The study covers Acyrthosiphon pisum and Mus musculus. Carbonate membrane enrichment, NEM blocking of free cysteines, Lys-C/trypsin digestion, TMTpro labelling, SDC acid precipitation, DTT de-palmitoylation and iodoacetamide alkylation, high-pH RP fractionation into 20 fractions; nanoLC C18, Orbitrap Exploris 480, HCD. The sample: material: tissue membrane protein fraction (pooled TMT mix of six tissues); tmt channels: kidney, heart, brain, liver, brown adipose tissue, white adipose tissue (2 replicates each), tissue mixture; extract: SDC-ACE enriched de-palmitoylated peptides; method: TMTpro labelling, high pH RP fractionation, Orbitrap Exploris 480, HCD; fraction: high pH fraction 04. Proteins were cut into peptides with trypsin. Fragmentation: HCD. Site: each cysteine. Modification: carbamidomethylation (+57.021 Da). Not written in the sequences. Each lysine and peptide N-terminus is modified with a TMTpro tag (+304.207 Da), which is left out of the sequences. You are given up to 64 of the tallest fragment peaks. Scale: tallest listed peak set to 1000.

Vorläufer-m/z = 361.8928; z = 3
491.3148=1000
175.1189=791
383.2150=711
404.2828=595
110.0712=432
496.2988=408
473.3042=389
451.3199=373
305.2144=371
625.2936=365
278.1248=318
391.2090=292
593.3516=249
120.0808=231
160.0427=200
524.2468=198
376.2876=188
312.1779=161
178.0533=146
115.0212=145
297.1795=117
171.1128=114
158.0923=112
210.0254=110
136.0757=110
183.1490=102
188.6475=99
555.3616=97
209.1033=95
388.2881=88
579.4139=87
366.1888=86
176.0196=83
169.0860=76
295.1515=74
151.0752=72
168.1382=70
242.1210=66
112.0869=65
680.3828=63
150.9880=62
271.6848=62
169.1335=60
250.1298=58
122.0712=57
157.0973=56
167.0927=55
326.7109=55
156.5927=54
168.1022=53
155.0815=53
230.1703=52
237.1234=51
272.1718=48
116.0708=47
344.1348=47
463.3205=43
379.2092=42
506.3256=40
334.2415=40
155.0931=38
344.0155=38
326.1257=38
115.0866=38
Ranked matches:
- VSPLAHR | 0.99
Modified residues: only the fixed ones | Elemental formula: C42[13C]7H83N13[15N]2O12 | Mass error: +4.1 ppm | Bonds covered: 6 of 6 | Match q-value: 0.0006 | Protein's organism: Mus musculus | Neutral mass: 1082.657 Da
Peak annotations:
175.1189 → y1
312.1779 → y2
156.5927 → y2^2+
383.2150 → y3
496.2988 → y4
593.3516 → y5
297.1795 → y5^2+
680.3828 → y6
404.2828 → b1
491.3148 → b2
158.0923 → y1-NH3
295.1515 → y2-NH3
366.1888 → y3-NH3
473.3042 → b2-H2O
376.2876 → a1
463.3205 → a2
209.1033 → int AH
110.0712 → H immonium
112.0869 → R-NH3 immonium
305.2144 → tag ion